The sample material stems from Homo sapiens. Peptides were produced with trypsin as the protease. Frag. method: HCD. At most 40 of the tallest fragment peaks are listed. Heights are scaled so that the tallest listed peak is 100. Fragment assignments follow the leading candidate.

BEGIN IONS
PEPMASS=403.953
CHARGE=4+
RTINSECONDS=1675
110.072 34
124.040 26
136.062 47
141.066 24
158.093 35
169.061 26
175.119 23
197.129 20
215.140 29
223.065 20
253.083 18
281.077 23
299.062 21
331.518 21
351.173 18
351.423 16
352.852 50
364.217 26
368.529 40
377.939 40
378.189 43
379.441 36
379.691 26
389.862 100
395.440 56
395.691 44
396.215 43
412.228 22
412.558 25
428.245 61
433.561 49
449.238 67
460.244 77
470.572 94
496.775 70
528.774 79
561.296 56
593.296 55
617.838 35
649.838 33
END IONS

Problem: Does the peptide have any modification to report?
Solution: Yes; oxidation on M11.

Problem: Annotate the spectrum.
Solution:
m/z 175.12: y1+
m/z 396.22: y6++
m/z 460.24: y7++
m/z 528.77: y8++
m/z 352.85: y8+++
m/z 593.30: y9++
m/z 649.84: y10++
m/z 433.56: y10+++
m/z 364.22: y6-CH4SO++
m/z 428.25: y7-CH4SO++
m/z 496.78: y8-CH4SO++
m/z 561.30: y9-CH4SO++
m/z 617.84: y10-CH4SO++
m/z 169.06: b2-NH3+
m/z 158.09: a2+
m/z 110.07: imm(H)

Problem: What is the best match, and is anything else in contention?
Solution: NAELEHQLRAM[Oxidation]ER - near certain

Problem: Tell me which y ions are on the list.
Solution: y1, y6, y7, y8, y9 and y10.

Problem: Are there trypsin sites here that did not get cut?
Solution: The enzyme failed to cut after R9, giving a count of 1.